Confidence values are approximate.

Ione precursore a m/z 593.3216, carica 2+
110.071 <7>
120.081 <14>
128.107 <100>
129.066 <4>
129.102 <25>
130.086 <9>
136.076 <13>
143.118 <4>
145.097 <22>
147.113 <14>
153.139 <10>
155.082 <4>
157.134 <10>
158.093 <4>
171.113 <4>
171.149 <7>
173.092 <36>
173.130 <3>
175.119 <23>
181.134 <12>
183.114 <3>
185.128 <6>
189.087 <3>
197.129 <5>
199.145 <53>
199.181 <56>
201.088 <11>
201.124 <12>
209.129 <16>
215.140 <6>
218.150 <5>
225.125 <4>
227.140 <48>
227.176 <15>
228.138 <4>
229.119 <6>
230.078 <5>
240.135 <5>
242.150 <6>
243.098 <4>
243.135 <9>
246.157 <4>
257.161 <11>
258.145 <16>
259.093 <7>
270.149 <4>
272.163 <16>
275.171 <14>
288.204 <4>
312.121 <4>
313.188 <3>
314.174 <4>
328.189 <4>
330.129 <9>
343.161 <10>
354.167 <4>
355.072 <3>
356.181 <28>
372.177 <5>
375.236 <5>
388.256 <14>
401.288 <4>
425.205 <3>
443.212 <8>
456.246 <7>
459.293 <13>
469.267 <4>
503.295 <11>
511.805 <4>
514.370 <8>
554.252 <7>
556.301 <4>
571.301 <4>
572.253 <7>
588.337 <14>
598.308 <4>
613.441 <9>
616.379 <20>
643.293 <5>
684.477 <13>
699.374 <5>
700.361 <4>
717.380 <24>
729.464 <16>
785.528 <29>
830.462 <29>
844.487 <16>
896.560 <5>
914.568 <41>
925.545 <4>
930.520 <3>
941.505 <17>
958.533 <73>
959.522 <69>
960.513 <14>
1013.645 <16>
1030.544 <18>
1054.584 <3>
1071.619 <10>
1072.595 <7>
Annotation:
147.113 y1
275.171 y2
388.256 y3
459.293 y4
588.337 y5
717.380 y6
830.462 y7
1030.544 y9
227.140 b2
356.181 b3
469.267 b4
598.308 b5
129.102 y1-H2O
130.086 y1-NH3
257.161 y2-H2O
258.145 y2-NH3
699.374 y6-H2O
209.129 b2-H2O
128.107 a1
199.145 a2
328.189 a3
312.121 int. EEA-H2O
313.188 int. ALQ
330.129 int. EEA
354.167 int. ELE-H2O
372.177 int. ELE
443.212 int. AELE
Putative IDs:
- (+42.01)-LAELEEALQK | 80%
- something else | 20%

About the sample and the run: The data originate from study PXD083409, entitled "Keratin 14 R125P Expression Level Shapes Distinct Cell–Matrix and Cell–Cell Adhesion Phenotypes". The origin of the sample is Homo sapiens. Sample conditions: material: integrin adhesion complexes from keratinocytes; time: 72 h culture; extract: DTBP-crosslinked integrin adhesion complex isolation, in-gel trypsin digestion. The peptides result from digestion with trypsin. Recorded on Q Exactive HF.